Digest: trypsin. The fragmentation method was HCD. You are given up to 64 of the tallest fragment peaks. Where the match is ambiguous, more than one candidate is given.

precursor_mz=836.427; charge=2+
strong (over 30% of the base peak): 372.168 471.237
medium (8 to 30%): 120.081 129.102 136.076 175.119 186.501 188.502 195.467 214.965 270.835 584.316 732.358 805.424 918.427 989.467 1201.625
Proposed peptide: YAHVIVAGEGAAGNNTK
Probability: 0.90
Mods: none; Chemical formula: C72H114N22O24; Theoretical neutral mass: 1670.8376 Da; Observed mass: 1670.839 Da; Order taken from the database: Y1-H3, G8-E9, G10-K17
Assigned peaks: [(732.358, "y8"), (918.427, "y10"), (989.467, "y11"), (1201.625, "y13"), (372.168, "b3"), (471.237, "b4"), (584.316, "b5"), (129.102, "y1-H2O"), (136.076, "Y immonium")]